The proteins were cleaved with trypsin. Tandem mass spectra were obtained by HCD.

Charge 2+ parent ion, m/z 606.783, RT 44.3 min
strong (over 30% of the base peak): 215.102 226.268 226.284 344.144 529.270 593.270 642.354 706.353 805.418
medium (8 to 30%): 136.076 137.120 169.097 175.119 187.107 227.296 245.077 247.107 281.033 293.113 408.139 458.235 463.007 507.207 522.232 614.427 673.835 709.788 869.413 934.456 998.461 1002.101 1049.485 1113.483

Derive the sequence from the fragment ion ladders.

Precursor m/z = 606.783, charge = 2+, neutral mass = 1211.551 Da.

Starting from water plus a proton (19.018), the y series reads from the C-terminus:
y1 175.119: +156.101 = R
y? 522.232: +347.113 = residues not identified by this step
y? 593.270: +71.038 = A
y? 706.353: +113.083 = L/I
y? 869.413: +163.060 = Y
y? 998.461: +129.048 = E
y? 1113.483: +115.022 = D
MH+ exceeds the last y ion by 99.08, corresponding to V

b ladder, starting at 1.007 for a proton, read from the N-terminus:
b2 215.102: +214.095 = a gap (could be D + V, in either order)
b3 344.144: +129.042 = E
b4 507.207: +163.063 = Y

These steps get as far as VDEYLA[347.113 Da]R, leaving the gaps open. L = Leu or Ile.

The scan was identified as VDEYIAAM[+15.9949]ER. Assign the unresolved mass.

Gap 347.113 -> AM[+15.9949]E (347.115)
The whole peptide comes to 1211.549 Da, against 1211.551 measured.

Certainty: 99%
Fragment annotation: y1 at 175.119, y4 at 522.232, y5 at 593.270, y6 at 706.353, y7 at 869.413, y8 at 998.461, y9 at 1113.483, b2 at 215.102, b3 at 344.144, b4 at 507.207, y4-CH4SO at 458.235, y5-CH4SO at 529.270, y6-CH4SO at 642.354, y7-CH4SO at 805.418, y8-CH4SO at 934.456, y9-CH4SO at 1049.485, a2 at 187.107, internal-DE at 245.077, internal-EY at 293.113, internal-DEY at 408.139, Imm-Y at 136.076